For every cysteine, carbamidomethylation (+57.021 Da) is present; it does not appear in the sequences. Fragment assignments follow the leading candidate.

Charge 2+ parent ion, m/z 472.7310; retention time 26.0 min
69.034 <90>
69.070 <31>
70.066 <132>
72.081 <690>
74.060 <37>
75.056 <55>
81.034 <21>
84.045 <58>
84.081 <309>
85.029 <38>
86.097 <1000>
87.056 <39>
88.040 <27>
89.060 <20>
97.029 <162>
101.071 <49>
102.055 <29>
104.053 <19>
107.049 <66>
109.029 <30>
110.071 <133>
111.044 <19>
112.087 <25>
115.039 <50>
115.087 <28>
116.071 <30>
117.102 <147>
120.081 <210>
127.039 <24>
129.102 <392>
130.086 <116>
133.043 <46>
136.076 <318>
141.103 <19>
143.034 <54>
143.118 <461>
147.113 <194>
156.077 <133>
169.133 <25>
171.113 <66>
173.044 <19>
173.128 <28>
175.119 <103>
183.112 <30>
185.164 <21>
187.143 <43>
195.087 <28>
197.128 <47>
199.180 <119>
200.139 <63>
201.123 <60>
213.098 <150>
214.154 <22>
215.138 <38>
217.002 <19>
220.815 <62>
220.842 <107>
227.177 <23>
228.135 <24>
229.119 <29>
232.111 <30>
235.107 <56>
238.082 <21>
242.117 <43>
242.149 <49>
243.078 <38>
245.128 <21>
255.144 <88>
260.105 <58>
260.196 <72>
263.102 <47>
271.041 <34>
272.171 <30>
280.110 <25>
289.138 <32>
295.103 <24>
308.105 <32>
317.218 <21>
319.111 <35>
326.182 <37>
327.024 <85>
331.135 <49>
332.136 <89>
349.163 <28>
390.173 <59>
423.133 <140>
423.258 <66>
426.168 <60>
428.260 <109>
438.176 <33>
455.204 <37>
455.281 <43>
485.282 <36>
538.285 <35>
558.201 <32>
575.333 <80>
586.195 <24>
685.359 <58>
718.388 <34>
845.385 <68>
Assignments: 147.113: y1 +K, 260.196: y2 +L, 423.258: y3 +Y, 538.285: y4 +D, 685.359: y5 +F, 845.385: y6 +C, 260.105: b2 +VC, 129.102: y1-H2O, 130.086: y1-NH3, 232.111: a2, 423.133: int CFD, 426.168: int FDY, 586.195: int CFDY, 72.081: imm(V), 84.081: imm(K-NH3), 86.097: imm(L/I), 88.040: imm(D), 120.081: imm(F), 133.043: imm(C(cam)), 136.076: imm(Y)
Peptide call: VCFDYLK - almost certain, 99%
Modified residues: only the fixed ones | Formula: C44H65N9O12S | Error: +0.1 ppm | Source protein: Coatomer subunit gamma (PF3D7_1145100, Q8IHR6) | Species: Plasmodium falciparum | Measured neutral mass: 943.447 Da | Order not shown by the fragments: none

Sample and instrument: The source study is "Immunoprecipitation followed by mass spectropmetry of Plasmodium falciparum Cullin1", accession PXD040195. Origin (species): Plasmodium falciparum 3D7. Conditions of this sample: material: parasite lysate (asexual erythrocytic stages); genotype: GFP-expressing control; treatment: GFP-Trap immunoprecipitation; time: asynchronous culture; medium: RPMI 1640-albumax with human erythrocytes; extract: GFP-Trap eluate, in-gel tryptic digest. Protein digestion was performed with trypsin. MS instrument: Q Exactive HF | fragmentation: HCD.